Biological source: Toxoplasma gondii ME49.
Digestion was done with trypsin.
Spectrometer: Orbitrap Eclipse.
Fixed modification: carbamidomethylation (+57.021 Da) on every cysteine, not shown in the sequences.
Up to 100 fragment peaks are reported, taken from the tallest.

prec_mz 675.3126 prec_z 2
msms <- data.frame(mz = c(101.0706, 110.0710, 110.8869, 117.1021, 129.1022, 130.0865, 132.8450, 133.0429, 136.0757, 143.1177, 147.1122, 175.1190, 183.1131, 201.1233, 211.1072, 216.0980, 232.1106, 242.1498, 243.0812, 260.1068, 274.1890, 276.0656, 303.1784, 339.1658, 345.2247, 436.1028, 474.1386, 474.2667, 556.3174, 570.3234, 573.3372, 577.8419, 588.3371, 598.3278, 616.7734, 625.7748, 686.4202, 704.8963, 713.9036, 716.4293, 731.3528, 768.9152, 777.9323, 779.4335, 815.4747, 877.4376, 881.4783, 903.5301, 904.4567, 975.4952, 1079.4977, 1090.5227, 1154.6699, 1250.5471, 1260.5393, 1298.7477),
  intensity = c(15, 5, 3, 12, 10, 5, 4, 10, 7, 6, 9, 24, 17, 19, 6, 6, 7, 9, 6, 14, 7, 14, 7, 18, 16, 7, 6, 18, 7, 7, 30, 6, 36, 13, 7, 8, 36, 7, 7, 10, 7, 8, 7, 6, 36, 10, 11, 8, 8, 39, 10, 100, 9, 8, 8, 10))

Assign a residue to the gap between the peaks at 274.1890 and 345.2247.
The gap equals 71.0357 and corresponds to alanine (A), which has a residue mass of 71.0371.

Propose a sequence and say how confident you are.
1) VCDCELVEAVR	0.99

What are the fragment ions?
175.1190 → y1 +R
274.1890 → y2 +V
345.2247 → y3 +A
474.2667 → y4 +E
573.3372 → y5 +V
686.4202 → y6 +L
975.4952 → y8 +CE
1090.5227 → y9 +D
1250.5471 → y10 +C
625.7748 → y10++
260.1068 → b2 +VC
616.7734 → y10-H2O++
232.1106 → a2
276.0656 → internal CD
133.0429 → imm C(cam)

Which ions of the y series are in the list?
y1, y2, y3, y4, y5, y6, y8, y9 and y10.

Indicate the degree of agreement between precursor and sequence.
That is an error of -0.6 ppm, since the calculated m/z is 675.3130.